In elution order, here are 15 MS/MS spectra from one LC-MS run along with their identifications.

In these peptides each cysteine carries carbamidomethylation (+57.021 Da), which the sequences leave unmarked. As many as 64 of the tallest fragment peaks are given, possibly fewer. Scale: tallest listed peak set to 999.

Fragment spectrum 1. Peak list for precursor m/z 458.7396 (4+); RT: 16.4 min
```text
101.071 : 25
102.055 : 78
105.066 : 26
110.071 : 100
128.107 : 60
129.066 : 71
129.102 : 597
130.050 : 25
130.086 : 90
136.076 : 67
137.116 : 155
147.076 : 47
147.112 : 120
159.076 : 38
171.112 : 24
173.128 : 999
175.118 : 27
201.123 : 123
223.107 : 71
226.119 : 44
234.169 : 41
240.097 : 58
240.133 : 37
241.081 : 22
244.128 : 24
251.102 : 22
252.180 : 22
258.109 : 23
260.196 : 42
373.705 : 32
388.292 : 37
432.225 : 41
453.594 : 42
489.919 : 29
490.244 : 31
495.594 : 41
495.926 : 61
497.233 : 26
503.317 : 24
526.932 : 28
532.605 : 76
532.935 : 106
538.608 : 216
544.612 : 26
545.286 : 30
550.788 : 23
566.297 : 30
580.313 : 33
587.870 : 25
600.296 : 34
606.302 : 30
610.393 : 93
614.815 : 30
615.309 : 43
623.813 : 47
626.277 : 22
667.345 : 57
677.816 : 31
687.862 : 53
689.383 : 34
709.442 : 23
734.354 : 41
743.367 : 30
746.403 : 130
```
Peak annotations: 147.112 [y1 +K] | 260.196 [y2 +L] | 388.292 [y3 +K] | 503.317 [y4 +D] | 689.383 [y6 +GE] | 746.403 [y7 +G] | 373.705 [y7^2+] | 623.813 [y11^2+] | 687.862 [y12^2+ +K] | 544.612 [y14^3+ +EQ] | 201.123 [b2 +SI] | 129.102 [y1-18] | 130.086 [y1-17] | 614.815 [y11-18^2+] | 615.309 [y11-17^2+] | 173.128 [a2] | 101.071 [Imm-Q] | 102.055 [Imm-E]
Likeliest peptide: SIEQKEENKGGEDKLK
Estimated probability: 99%

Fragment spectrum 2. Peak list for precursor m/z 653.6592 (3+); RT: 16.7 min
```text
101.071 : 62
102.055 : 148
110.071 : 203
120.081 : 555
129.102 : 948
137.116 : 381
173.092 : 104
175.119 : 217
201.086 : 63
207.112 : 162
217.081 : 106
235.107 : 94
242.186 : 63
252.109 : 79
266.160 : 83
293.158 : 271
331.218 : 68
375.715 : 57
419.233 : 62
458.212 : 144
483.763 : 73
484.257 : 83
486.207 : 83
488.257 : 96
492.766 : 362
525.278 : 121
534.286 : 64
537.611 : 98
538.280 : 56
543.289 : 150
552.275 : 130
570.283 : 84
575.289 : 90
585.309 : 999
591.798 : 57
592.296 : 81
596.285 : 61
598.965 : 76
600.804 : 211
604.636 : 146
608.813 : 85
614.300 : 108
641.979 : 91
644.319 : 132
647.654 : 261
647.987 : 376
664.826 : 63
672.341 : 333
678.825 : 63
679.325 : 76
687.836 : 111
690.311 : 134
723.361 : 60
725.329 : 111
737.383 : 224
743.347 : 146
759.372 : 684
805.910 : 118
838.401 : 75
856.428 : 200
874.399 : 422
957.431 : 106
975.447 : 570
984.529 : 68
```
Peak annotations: 175.119 [y1 +R] | 488.257 [y4 +NQA] | 585.309 [y5 +P] | 293.158 [y5^2+] | 672.341 [y6 +S] | 759.372 [y7 +S] | 874.399 [y8 +D] | 975.447 [y9 +T] | 552.275 [y10^2+ +K] | 608.813 [y11^2+ +L] | 737.383 [y13^2+ +KE] | 805.910 [y14^2+ +H] | 537.611 [y14^3+] | 604.636 [y16^3+ +SN] | 235.107 [b2 +FS] | 486.207 [b4 +NH] | 614.300 [b5 +K] | 743.347 [b6 +E] | 856.428 [b7 +L] | 984.529 [b8 +K] | 492.766 [b8^2+] | 543.289 [b9^2+ +T] | 600.804 [b10^2+ +D] | 644.319 [b11^2+ +S] | 687.836 [b12^2+ +S] | 957.431 [y9-18] | 664.826 [y12-17^2+] | 725.329 [b6-18] | 483.763 [b8-18^2+] | 484.257 [b8-17^2+] | 534.286 [b9-18^2+] | 591.798 [b10-18^2+] | 592.296 [b10-17^2+] | 678.825 [b12-18^2+] | 679.325 [b12-17^2+] | 207.112 [a2] | 458.212 [a4] | 647.654 [precursor-18^3+] | 647.987 [precursor-17^3+] | 217.081 [int TD] | 242.186 [int LK] | 252.109 [int NH] | 266.160 [int HK] | 101.071 [Imm-Q] | 102.055 [Imm-E] | 110.071 [Imm-H] | 120.081 [Imm-F]
Likeliest peptide: FSNHKELKTDSSPNQAR
Estimated probability: 99%

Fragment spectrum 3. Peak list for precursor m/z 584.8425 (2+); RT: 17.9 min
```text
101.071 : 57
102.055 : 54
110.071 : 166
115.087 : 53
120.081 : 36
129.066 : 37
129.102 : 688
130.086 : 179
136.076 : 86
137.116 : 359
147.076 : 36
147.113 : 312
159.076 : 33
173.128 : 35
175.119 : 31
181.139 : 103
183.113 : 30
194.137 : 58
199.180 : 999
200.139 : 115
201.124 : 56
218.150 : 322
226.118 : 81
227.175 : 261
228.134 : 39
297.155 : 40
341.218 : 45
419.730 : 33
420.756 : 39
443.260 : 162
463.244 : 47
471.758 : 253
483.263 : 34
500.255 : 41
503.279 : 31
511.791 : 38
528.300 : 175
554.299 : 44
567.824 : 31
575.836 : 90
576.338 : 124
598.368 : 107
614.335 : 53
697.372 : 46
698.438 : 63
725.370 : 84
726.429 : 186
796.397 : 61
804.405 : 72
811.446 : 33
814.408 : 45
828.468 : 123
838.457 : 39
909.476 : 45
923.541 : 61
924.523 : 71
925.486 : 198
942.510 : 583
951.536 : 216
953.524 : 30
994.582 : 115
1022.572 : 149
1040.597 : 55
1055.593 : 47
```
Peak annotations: 147.113 [y1 +K] | 218.150 [y2 +A] | 443.260 [y4 +PQ] | 828.468 [y7 +TRQ] | 942.510 [y8 +N] | 471.758 [y8^2+] | 1055.593 [y9 +I] | 528.300 [y9^2+] | 227.175 [b2 +LI] | 341.218 [b3 +N] | 598.368 [b5 +TR] | 726.429 [b6 +Q] | 951.536 [b8 +PQ] | 1022.572 [b9 +A] | 511.791 [b9^2+] | 129.102 [y1-18] | 130.086 [y1-17] | 200.139 [y2-18] | 201.124 [y2-17] | 811.446 [y7-17] | 925.486 [y8-17] | 463.244 [y8-17^2+] | 503.279 [b9-17^2+] | 199.180 [a2] | 923.541 [a8] | 994.582 [a9] | 575.836 [precursor-18^2+] | 226.118 [int QP] | 228.134 [int IN] | 297.155 [int PQA] | 483.263 [int TRQP] | 500.255 [int NTRQ] | 101.071 [Imm-Q] | 576.338 [precursor-18^2+ isotope]
Likeliest peptide: LINTRQPQAK
Estimated probability: 99%

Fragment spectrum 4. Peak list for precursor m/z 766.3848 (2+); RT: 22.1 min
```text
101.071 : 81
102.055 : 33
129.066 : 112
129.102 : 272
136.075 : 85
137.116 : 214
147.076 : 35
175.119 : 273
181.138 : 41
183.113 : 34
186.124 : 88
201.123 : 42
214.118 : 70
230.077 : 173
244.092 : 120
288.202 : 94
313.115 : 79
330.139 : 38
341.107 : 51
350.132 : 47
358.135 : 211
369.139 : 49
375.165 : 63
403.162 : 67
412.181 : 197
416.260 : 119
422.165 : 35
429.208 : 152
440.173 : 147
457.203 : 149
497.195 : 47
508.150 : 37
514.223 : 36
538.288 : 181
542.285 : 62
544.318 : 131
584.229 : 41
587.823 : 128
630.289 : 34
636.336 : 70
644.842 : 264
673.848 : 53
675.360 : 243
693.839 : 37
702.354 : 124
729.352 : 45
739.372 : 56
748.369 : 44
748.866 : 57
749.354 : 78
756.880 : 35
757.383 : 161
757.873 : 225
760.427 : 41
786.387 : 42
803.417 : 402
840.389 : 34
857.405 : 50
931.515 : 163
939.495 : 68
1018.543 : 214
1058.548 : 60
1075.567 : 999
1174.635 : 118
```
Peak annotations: 175.119 [y1 +R] | 288.202 [y2 +I] | 416.260 [y3 +Q] | 544.318 [y4 +Q] | 675.360 [y5 +M] | 803.417 [y6 +Q] | 931.515 [y7 +K] | 1018.543 [y8 +S] | 1075.567 [y9 +G] | 538.288 [y9^2+] | 1174.635 [y10 +V] | 587.823 [y10^2+] | 644.842 [y11^2+ +N] | 702.354 [y12^2+ +D] | 129.066 [b2 +GA] | 244.092 [b3 +D] | 358.135 [b4 +N] | 457.203 [b5 +V] | 514.223 [b6 +G] | 729.352 [b8 +SK] | 857.405 [b9 +Q] | 429.208 [b9^2+] | 786.387 [y6-17] | 1058.548 [y9-17] | 693.839 [y12-17^2+] | 341.107 [b4-17] | 440.173 [b5-17] | 497.195 [b6-17] | 584.229 [b7-17] | 840.389 [b9-17] | 101.071 [a2] | 330.139 [a4] | 757.383 [precursor-18^2+] | 757.873 [precursor-17^2+] | 186.124 [int NV-28] | 214.118 [int NV] | 230.077 [int DN]
Likeliest peptide: GADNVGSKQMQQIR
Estimated probability: 99%

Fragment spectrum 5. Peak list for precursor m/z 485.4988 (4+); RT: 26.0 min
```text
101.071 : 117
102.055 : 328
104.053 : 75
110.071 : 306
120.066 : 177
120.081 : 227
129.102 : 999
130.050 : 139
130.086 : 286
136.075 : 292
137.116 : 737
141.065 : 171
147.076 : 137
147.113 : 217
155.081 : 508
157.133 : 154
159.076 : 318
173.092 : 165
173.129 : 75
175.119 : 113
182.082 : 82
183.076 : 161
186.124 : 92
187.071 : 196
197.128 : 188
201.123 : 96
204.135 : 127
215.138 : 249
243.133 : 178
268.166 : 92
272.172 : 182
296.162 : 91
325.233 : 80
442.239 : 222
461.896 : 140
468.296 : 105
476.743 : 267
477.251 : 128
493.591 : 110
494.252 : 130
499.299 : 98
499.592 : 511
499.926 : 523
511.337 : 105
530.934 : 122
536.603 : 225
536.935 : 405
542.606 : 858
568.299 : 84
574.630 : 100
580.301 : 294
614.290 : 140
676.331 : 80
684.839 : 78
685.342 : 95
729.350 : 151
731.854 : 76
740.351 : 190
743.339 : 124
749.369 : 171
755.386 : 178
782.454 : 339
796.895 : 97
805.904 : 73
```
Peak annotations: 147.113 [y1 +K] | 204.135 [y2 +G] | 755.386 [y6] | 442.239 [y7^2+ +K] | 614.290 [y10^2+ +DND] | 461.896 [y11^3+ +R] | 499.592 [y12^3+ +L] | 542.606 [y13^3+ +E] | 580.301 [y14^3+ +L] | 129.102 [y1-18] | 130.086 [y1-17] | 186.124 [y2-18] | 183.076 [b2-18] | 296.162 [b3-18] | 102.055 [a1] | 173.092 [a2] | 104.053 [Imm-M] | 136.075 [Imm-Y] | 499.926 [y12^3+ isotope]
Likeliest peptide: EALELRDNDKTRYMGK
Estimated probability: 99%

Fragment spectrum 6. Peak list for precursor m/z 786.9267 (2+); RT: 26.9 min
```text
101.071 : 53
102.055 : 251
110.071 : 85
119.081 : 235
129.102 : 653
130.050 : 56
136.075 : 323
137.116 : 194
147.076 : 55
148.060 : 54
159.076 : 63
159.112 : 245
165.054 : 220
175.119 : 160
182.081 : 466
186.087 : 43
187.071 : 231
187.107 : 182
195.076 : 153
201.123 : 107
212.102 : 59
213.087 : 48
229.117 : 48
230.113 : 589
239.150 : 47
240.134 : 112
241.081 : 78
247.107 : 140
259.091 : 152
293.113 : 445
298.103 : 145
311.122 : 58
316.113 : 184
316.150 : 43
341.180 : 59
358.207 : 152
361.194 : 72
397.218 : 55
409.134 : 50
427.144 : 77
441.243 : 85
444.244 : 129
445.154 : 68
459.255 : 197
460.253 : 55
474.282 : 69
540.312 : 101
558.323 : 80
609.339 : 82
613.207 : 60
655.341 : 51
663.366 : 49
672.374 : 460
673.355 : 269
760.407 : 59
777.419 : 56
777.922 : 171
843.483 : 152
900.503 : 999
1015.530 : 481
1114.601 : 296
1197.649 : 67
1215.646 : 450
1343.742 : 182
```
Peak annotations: 175.119 [y1 +R] | 361.194 [y2 +W] | 474.282 [y3 +L] | 843.483 [y7] | 900.503 [y8 +G] | 1015.530 [y9 +D] | 1114.601 [y10 +V] | 1215.646 [y11 +T] | 1343.742 [y12 +K] | 672.374 [y12^2+] | 230.113 [b2 +TQ] | 358.207 [b3 +K] | 459.255 [b4 +T] | 558.323 [b5 +V] | 673.355 [b6 +D] | 663.366 [y12-18^2+] | 212.102 [b2-18] | 213.087 [b2-17] | 341.180 [b3-17] | 441.243 [b4-18] | 540.312 [b5-18] | 655.341 [b6-18] | 777.922 [precursor-18^2+] | 201.123 [int TV] | 316.150 [int TVD] | 444.244 [int KTVD] | 101.071 [Imm-Q]
Likeliest peptide: TQKTVDGPSGKLWR
Estimated probability: 99%

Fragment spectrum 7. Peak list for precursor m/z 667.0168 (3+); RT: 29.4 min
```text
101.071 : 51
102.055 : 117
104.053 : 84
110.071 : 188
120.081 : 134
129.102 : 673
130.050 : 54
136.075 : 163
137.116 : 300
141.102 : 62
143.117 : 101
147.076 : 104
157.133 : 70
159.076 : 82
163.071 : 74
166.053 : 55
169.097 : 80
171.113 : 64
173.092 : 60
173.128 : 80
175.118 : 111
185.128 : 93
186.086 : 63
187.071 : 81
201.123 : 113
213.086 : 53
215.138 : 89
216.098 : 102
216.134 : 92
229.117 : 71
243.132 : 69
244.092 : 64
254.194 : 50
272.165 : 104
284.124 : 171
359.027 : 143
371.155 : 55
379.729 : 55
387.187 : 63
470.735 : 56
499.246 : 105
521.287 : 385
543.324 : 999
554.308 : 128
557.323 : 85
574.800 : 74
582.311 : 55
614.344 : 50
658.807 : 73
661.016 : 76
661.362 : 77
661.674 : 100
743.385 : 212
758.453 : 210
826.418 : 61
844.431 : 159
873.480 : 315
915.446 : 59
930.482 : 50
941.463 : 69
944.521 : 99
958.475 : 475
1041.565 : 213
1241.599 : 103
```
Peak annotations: 175.118 [y1 +R] | 543.324 [y5] | 272.165 [y5^2+] | 758.453 [y7 +SK] | 379.729 [y7^2+] | 873.480 [y8 +D] | 944.521 [y9 +A] | 1041.565 [y10 +P] | 521.287 [y10^2+] | 557.323 [b5] | 614.344 [b6 +G] | 743.385 [b7 +E] | 844.431 [b8 +T] | 958.475 [b9 +N] | 1241.599 [b12 +PAD] | 826.418 [b8-18] | 470.735 [b9-18^2+] | 930.482 [a9] | 661.016 [precursor-18^3+] | 141.102 [int PA-28] | 143.117 [int LG-28] | 159.076 [int GT] | 169.097 [int PA] | 171.113 [int LG] | 187.071 [int GE] | 215.138 [int TI] | 216.098 [int TN] | 216.134 [int SK] | 284.124 [int PAD] | 371.155 [int PADS] | 102.055 [Imm-E] | 104.053 [Imm-M]
Likeliest peptide: GRVMLGETNPADSKPGTIR
Estimated probability: 99%

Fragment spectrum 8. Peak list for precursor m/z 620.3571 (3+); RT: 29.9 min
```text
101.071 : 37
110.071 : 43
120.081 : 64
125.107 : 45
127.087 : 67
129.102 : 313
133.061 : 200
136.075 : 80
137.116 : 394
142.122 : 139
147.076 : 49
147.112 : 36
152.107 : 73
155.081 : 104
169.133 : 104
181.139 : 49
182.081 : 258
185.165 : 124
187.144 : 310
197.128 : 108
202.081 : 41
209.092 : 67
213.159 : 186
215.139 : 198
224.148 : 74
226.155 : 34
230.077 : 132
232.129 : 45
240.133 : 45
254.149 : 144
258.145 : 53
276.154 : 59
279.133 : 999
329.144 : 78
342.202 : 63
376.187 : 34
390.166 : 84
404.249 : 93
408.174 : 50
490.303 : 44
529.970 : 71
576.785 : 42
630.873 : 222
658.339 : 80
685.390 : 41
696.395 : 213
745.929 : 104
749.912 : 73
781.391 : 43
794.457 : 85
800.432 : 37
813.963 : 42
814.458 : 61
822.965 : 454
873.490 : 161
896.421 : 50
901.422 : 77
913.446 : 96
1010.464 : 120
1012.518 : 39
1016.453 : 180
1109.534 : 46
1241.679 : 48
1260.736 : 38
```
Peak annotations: 147.112 [y1 +K] | 276.154 [y2 +E] | 404.249 [y3 +K] | 1260.736 [y10] | 630.873 [y10^2+] | 696.395 [y11^2+ +M] | 745.929 [y12^2+ +V] | 794.457 [y13^2+ +P] | 529.970 [y13^3+] | 822.965 [y14^2+ +G] | 873.490 [y15^2+ +T] | 215.139 [b2 +LT] | 129.102 [y1-18] | 258.145 [y2-18] | 813.963 [y14-18^2+] | 814.458 [y14-17^2+] | 197.128 [b2-18] | 254.149 [b3-18] | 187.144 [a2] | 136.075 [Imm-Y]
Likeliest peptide: LTGPVMPVRNVYKKEK
Estimated probability: 99%

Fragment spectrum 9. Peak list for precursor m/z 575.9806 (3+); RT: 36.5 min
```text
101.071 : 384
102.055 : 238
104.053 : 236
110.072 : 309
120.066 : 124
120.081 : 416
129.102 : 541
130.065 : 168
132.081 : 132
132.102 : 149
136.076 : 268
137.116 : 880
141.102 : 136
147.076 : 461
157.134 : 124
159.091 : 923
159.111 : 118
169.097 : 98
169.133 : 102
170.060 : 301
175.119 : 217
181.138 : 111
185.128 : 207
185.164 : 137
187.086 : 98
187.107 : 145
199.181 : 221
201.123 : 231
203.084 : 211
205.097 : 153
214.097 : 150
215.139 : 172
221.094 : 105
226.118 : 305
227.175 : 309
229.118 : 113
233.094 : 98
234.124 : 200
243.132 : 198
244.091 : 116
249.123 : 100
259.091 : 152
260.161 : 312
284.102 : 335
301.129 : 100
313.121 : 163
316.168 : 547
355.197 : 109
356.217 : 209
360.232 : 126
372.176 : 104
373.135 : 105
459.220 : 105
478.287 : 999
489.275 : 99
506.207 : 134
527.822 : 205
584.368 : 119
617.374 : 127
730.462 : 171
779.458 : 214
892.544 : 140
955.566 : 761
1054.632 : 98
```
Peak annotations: 175.119 [y1 +R] | 360.232 [y3 +GK] | 489.275 [y4 +E] | 617.374 [y5 +K] | 730.462 [y6 +I] | 955.566 [y8 +PQ] | 478.287 [y8^2+] | 1054.632 [y9 +V] | 527.822 [y9^2+] | 584.368 [y10^2+ +I] | 301.129 [b2 +WN] | 284.102 [b2-17] | 372.176 [int EEI] | 373.135 [int NEE] | 101.071 [Imm-Q] | 102.055 [Imm-E] | 159.091 [Imm-W]
Likeliest peptide: WNEEIVPQIKEGKR
Estimated probability: 99%

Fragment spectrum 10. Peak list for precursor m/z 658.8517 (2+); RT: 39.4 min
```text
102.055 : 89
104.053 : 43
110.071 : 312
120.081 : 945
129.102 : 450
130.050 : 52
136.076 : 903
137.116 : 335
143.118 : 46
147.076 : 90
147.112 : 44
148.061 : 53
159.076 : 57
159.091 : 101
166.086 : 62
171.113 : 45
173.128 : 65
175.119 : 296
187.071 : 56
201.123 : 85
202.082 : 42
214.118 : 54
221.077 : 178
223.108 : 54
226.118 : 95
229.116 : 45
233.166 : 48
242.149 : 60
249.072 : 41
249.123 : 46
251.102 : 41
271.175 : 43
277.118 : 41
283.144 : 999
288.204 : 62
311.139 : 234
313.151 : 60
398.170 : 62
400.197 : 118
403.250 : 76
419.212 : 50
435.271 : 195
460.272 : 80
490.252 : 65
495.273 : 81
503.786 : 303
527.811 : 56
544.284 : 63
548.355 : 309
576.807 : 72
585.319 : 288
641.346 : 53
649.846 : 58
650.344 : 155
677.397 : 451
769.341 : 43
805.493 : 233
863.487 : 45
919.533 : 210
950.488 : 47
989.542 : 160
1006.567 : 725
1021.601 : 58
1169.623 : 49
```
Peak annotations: 175.119 [y1 +R] | 288.204 [y2 +L] | 435.271 [y3 +F] | 548.355 [y4 +I] | 677.397 [y5 +E] | 805.493 [y6 +K] | 403.250 [y6^2+] | 919.533 [y7 +N] | 460.272 [y7^2+] | 1006.567 [y8 +S] | 503.786 [y8^2+] | 1169.623 [y9 +Y] | 585.319 [y9^2+] | 311.139 [b2 +FY] | 398.170 [b3 +S] | 271.175 [y2-17] | 989.542 [y8-17] | 495.273 [y8-17^2+] | 576.807 [y9-17^2+] | 283.144 [a2] | 649.846 [precursor-18^2+] | 650.344 [precursor-17^2+] | 202.082 [int SN] | 223.108 [int YS-28] | 251.102 [int YS] | 102.055 [Imm-E] | 120.081 [Imm-F] | 136.076 [Imm-Y]
Likeliest peptide: FYSNKEIFLR
Estimated probability: 99%

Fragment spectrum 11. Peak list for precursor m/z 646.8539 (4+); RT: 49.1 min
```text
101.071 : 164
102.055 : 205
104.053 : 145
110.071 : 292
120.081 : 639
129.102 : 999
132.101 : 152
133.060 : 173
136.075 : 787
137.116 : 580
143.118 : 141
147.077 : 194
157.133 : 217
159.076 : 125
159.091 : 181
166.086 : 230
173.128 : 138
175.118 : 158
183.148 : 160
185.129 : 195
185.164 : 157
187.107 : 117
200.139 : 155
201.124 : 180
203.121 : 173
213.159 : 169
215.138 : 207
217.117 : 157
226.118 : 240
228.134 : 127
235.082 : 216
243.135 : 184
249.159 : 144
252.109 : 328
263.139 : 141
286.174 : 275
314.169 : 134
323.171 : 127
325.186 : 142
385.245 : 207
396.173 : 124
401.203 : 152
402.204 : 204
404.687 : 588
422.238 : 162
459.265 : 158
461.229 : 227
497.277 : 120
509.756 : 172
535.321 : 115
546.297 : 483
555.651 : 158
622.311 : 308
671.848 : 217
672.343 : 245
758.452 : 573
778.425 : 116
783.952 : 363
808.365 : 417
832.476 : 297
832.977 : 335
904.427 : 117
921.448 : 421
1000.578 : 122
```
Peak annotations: 175.118 [y1 +R] | 459.265 [y4 +GNL] | 546.297 [y5 +S] | 758.452 [y7 +IV] | 1000.578 [y9 +NK] | 783.952 [y15^2+] | 832.476 [y16^2+ +P] | 778.425 [y22^3+] | 252.109 [b2 +NH] | 808.365 [b7] | 404.687 [b7^2+] | 921.448 [b8 +I] | 461.229 [b8^2+] | 509.756 [b9^2+ +P] | 622.311 [b12^2+ +PGA] | 671.848 [b13^2+ +V] | 235.082 [b2-17] | 396.173 [b7-17^2+] | 904.427 [b8-17] | 226.118 [int PGA] | 228.134 [int GAV] | 323.171 [int PPGA] | 325.186 [int PGAV] | 422.238 [int PPGAV] | 535.321 [int PPGAVL] | 102.055 [Imm-E] | 110.071 [Imm-H] | 672.343 [b13^2+ isotope] | 832.977 [y16^2+ isotope]
Likeliest peptide: NHGDRIDIPPGAVLENKIVSGNLR
Estimated probability: 90%

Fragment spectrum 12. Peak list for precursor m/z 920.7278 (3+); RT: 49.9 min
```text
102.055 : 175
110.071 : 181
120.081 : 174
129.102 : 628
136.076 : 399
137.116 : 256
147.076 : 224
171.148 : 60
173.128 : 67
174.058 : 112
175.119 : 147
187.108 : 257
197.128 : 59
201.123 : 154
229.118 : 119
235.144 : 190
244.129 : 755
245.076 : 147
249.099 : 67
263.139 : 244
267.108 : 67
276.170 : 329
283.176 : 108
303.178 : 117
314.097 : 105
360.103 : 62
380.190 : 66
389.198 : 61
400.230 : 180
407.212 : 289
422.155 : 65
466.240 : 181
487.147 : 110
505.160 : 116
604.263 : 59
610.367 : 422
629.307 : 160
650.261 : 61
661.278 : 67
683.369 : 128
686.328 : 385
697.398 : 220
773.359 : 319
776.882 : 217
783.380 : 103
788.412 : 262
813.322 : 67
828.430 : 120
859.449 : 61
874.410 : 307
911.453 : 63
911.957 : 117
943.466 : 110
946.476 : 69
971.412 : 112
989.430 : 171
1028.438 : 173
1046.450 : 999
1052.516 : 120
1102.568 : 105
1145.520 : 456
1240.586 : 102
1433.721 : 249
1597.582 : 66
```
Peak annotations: 175.119 [y1 +R] | 303.178 [y2 +Q] | 466.240 [y3 +Y] | 629.307 [y4 +Y] | 686.328 [y5 +G] | 773.359 [y6 +S] | 874.410 [y7 +T] | 989.430 [y8 +D] | 1046.450 [y9 +G] | 1145.520 [y10 +V] | 263.139 [b2 +VY] | 650.261 [b5 +EEE] | 813.322 [b6 +Y] | 971.412 [y8-18] | 1028.438 [y9-18] | 235.144 [a2] | 360.103 [int EDD] | 422.155 [int YEE] | 102.055 [Imm-E] | 136.076 [Imm-Y]
Likeliest peptide: VYEEEYGSSLEDDVVGDTSGYYQR
Estimated probability: 99%

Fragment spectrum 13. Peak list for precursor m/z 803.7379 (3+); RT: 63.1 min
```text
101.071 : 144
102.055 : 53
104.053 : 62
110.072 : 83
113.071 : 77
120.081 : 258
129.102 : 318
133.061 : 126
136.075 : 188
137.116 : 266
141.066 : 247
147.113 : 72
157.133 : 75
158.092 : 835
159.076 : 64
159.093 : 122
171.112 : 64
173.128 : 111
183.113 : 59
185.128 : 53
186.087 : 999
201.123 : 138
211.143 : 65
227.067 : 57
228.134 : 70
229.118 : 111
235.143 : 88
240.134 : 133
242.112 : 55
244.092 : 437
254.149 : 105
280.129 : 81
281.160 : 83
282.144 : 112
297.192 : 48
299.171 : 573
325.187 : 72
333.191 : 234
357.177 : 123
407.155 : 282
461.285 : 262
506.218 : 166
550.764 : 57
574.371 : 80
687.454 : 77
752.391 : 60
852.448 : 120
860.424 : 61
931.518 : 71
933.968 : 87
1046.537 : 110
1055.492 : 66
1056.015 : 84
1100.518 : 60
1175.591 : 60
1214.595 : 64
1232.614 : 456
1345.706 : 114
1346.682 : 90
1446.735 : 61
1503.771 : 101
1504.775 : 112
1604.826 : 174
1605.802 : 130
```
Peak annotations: 147.113 [y1 +K] | 333.191 [y2 +W] | 461.285 [y3 +K] | 574.371 [y4 +I] | 687.454 [y5 +L] | 931.518 [y7 +ED] | 1046.537 [y8 +D] | 1175.591 [y9 +E] | 1232.614 [y10 +G] | 1345.706 [y11 +I] | 1446.735 [y12 +T] | 1503.771 [y13 +G] | 752.391 [y13^2+] | 1604.826 [y14 +T] | 852.448 [y15^2+ +V] | 933.968 [y16^2+ +Y] | 186.087 [b2 +NA] | 299.171 [b3 +I] | 129.102 [y1-18] | 1214.595 [y10-18] | 281.160 [b3-18] | 282.144 [b3-17] | 158.092 [a2] | 141.066 [int TG-18] | 157.133 [int AI-28] | 159.076 [int TG] | 171.112 [int IG] | 173.128 [int VT-28] | 183.113 [int VT-18] | 185.128 [int AI] | 201.123 [int VT] | 229.118 [int ID] | 244.092 [int DQ] | 357.177 [int IDQ] | 407.155 [int DQY] | 101.071 [Imm-Q] | 102.055 [Imm-E] | 136.075 [Imm-Y] | 159.093 [Imm-W] | 1504.775 [y13 isotope]
Likeliest peptide: NAIDQYVTGTIGEDEDLIKWK with an M+1 precursor
Estimated probability: 90%

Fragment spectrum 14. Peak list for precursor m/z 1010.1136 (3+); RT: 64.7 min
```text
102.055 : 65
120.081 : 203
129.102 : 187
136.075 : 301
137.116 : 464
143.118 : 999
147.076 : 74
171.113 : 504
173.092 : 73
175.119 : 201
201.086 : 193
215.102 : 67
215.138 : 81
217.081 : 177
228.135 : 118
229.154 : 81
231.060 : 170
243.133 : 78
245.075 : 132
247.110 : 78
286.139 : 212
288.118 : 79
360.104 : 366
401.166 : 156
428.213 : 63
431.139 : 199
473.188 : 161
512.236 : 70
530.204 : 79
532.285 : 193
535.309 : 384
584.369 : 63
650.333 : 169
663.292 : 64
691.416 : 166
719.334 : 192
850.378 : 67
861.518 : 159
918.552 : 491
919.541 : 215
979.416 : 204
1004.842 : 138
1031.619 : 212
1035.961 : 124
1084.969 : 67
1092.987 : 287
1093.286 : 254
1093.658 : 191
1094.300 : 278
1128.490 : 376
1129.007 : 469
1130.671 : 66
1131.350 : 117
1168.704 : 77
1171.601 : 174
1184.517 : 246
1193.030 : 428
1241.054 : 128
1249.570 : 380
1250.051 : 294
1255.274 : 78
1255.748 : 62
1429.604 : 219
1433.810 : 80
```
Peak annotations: 175.119 [y1 +R] | 535.309 [y4 +GFR] | 650.333 [y5 +D] | 719.334 [y12^2+] | 850.378 [y14^2+ +FD] | 979.416 [y16^2+ +EE] | 1035.961 [y17^2+ +L] | 1092.987 [y18^2+ +N] | 1128.490 [y19^2+ +A] | 1193.030 [y20^2+ +E] | 1249.570 [y21^2+ +I] | 171.113 [b2 +AV] | 286.139 [b3 +D] | 401.166 [b4 +D] | 530.204 [b5 +E] | 1184.517 [y20-17^2+] | 1241.054 [y21-17^2+] | 143.118 [a2] | 173.092 [int EA-28] | 201.086 [int EA] | 215.102 [int VD] | 215.138 [int EI-28] | 217.081 [int SE] | 228.135 [int NL] | 231.060 [int DD] | 243.133 [int EI] | 245.075 [int DE] | 360.104 [int DDE] | 428.213 [int IEAN] | 473.188 [int DDEI] | 102.055 [Imm-E] | 120.081 [Imm-F]
Likeliest peptide: AVDDEIEANLEEFDISEDDIDDGFRR with an M+1 precursor
Estimated probability: 90%

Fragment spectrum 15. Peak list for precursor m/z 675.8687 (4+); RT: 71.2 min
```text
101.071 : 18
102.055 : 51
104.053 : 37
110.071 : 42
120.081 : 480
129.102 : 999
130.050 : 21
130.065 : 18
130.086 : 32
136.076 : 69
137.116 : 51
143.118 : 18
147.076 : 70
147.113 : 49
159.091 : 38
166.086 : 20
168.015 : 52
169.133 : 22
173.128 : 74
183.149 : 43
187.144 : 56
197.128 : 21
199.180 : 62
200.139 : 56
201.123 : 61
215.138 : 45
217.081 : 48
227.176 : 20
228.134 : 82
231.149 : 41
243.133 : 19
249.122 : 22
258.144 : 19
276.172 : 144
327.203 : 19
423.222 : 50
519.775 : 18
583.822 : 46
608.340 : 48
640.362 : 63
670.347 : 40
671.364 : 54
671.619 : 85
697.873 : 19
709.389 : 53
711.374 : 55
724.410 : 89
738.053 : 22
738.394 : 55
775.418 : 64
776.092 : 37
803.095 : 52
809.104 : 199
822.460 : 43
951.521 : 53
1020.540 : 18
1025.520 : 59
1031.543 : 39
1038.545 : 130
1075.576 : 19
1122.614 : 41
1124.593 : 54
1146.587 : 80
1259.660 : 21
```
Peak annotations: 147.113 [y1 +K] | 423.222 [y3 +FE] | 608.340 [y5 +GK] | 709.389 [y6 +T] | 822.460 [y7 +L] | 951.521 [y8 +E] | 1038.545 [y9 +S] | 519.775 [y9^2+] | 583.822 [y10^2+ +K] | 640.362 [y11^2+ +L] | 697.873 [y12^2+ +D] | 775.418 [y20^3+] | 276.172 [b2 +FK] | 711.374 [b12^2+] | 1075.576 [b19^2+] | 809.104 [b21^3+ +KF] | 129.102 [y1-18] | 130.086 [y1-17] | 258.144 [y2-18] | 1020.540 [y9-18] | 671.364 [precursor-18^4+] | 671.619 [precursor-17^4+] | 102.055 [Imm-E] | 120.081 [Imm-F]
Likeliest peptide: FKTLFGRDLLDDLKSELTGKFEK
Estimated probability: 99%

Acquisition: Species sampled: Homo sapiens. These are HCD spectra.